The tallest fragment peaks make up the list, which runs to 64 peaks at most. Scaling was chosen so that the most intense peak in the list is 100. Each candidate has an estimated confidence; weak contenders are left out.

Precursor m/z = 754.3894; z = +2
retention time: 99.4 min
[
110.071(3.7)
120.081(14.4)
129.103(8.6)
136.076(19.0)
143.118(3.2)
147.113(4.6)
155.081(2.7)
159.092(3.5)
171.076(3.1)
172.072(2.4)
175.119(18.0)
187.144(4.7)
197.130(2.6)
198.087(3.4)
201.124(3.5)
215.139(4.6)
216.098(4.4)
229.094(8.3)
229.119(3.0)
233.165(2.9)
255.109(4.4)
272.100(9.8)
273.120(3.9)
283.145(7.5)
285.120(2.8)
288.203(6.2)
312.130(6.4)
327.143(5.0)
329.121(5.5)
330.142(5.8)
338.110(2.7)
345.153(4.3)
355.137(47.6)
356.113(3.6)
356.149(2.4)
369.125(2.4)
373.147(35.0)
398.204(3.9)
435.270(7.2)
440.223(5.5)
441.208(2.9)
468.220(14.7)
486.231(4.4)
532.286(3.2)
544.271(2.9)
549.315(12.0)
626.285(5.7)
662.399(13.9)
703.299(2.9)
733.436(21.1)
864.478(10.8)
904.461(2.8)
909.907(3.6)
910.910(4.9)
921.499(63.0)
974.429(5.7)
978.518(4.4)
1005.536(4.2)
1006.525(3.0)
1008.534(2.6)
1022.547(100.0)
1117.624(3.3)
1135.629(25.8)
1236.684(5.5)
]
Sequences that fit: {"(carb)-GGNTLTGMALNFIR": "85%"}
Molecular formula: C64H106N20O20S; Explained intensity: 74%; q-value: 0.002; Protein: Collagen alpha-1(XII) chain (Col12a1, Q60847); Position in protein: 1273-1286; Taxon: Mus musculus; Observed mass: 1506.764 Da; Residues the ladder does not order: G1-N3
Peak labels: 120.081 Imm-F, 172.072 int GN, 175.119 y1, 187.144 int TL-CO, 197.130 int TL-H2O, 198.087 int NT-H2O, 215.139 int TL, 216.098 int NT, 255.109 int GNT-H2O, 272.100 b3, 273.120 int GNT, 288.203 y2, 345.153 a4, 355.137 b4-H2O, 373.147 b4, 435.270 y3, 468.220 b5-H2O, 486.231 b5, 532.286 y4-NH3, 549.315 y4, 626.285 b7-H2O, 662.399 y5, 733.436 y6, 864.478 y7, 921.499 y8, 1022.547 y9, 1117.624 y10-H2O, 1135.629 y10, 1236.684 y11

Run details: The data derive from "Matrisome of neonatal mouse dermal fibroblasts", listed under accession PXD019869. The sample was prepared from Mus musculus. The sample: material: extracellular matrix deposited by neonatal dermal fibroblasts; genotype: wild type; extract: decellularized matrix, urea solubilized, deglycosylated, Lys-C/trypsin digest. Enzyme used for proteolysis: trypsin. The peptides were measured on LTQ Orbitrap Velos.